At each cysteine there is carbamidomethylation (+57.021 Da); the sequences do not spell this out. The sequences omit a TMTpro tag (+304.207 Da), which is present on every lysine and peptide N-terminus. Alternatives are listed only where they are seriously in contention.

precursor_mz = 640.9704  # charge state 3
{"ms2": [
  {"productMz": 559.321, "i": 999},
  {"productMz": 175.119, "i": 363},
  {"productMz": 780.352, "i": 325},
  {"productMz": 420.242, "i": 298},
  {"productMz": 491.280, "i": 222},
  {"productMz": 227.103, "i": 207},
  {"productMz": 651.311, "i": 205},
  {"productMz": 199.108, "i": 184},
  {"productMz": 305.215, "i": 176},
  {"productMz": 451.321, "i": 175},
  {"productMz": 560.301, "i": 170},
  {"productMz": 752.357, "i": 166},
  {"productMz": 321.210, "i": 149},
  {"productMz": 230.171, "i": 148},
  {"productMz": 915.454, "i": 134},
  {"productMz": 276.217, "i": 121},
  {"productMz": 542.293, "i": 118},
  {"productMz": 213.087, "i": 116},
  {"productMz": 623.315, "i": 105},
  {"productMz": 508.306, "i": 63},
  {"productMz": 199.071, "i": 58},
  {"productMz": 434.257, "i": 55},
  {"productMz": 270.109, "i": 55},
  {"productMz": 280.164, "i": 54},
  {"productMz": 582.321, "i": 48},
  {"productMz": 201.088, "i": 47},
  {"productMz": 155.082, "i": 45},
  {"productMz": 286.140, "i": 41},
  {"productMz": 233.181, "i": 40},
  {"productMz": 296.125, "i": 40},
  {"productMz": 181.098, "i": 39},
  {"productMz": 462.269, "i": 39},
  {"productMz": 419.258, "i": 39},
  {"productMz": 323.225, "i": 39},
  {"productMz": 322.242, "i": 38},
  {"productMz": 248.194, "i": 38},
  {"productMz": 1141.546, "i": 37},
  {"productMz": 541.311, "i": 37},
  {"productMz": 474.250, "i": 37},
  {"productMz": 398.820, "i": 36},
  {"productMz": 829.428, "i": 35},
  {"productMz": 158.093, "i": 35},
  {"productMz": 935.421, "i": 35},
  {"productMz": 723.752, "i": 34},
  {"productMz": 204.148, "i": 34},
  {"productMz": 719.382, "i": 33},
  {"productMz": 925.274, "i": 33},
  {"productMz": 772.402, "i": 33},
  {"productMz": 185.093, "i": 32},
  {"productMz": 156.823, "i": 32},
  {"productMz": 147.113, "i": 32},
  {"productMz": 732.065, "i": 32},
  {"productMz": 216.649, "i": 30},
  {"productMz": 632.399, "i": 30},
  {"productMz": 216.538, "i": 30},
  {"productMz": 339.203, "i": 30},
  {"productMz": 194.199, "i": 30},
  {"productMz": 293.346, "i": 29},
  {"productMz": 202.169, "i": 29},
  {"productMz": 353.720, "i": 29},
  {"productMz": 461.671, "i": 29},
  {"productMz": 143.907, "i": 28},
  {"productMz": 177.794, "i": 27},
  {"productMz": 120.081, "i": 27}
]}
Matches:
1. DACEPESGPDPSTVR: 0.99
Chemical formula: C72[13C]7H126N20[15N]2O31S | Theoretical neutral mass: 1919.8856 Da | Cleavages seen: 8 of 14 | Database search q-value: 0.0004 | Source protein: Protein bassoon (Bsn, O88778) | Precursor neutral mass: 1919.889 Da | Order taken from the database: P5-E6, S7-D10, S12-V14
Peak assignments: y(5) at 559.321; y(1) at 175.119; b(4) at 780.352; b(1) at 420.242; b(2) at 491.280; internal-EP at 227.103; b(3) at 651.311; internal-EP-CO at 199.108; whole tag at 305.215; a(4) at 752.357; y(9) at 915.454; y(5)-NH3 at 542.293; internal-PD at 213.087; a(3) at 623.315; internal-GPD at 270.109; y(5) 2+ at 280.164; internal-GP at 155.082; internal-PST at 286.140; y(4) at 462.269; y(11) at 1141.546; y(5)-H2O at 541.311; y(1)-NH3 at 158.093; internal-PS at 185.093

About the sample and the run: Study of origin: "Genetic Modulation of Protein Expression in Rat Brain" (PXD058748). The sample derives from Rattus norvegicus. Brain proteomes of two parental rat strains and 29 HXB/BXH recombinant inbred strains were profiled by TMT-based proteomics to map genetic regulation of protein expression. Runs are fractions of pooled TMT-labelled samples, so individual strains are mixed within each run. Sample conditions: material: whole brain. The digesting enzyme was trypsin. Instrument = Orbitrap Fusion; fragmentation = HCD.